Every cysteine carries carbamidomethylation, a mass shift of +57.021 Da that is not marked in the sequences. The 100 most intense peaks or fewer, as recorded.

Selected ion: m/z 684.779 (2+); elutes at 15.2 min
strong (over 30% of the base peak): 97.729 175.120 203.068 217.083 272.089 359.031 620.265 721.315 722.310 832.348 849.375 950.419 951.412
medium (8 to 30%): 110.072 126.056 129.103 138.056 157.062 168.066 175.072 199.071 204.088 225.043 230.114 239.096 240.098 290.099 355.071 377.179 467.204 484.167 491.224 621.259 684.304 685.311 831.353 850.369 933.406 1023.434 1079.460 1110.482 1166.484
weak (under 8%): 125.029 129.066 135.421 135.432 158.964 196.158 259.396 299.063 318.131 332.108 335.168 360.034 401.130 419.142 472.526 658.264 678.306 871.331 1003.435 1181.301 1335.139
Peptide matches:
1) SDSETQTENSDR	99%
Modifications: none; Intensity explained: 54%; Backbone bonds with an ion: 9 of 11; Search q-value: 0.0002; Residues whose order the peaks leave open: S1-D2, S10-D11
Ion assignments:
y6 721.315
y8 950.419
b2 203.068
y1 175.120
y5 620.265
y7 849.375
b3-H2O 272.089
y7-NH3 832.348
int(SE) 217.083
y4 491.224
b3 290.099
int(SE-H2O) 199.071
y3 377.179
y9 1079.460
y10 1166.484
y8-NH3 933.406
int(TQ) 230.114
y7-H2O 831.353
y8-NH3²⁺ 467.204
a2 175.072
b4 419.142
b4-H2O 401.130
int(DSE) 332.108
int(SET) 318.131

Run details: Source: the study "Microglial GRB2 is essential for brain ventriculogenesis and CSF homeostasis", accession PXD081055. Sample source (organism): Mus musculus. Experimental condition: material: whole brain; genotype: wild type (Grb2 fl/fl control). enzyme=trypsin. Setup: Q Exactive Plus, HCD.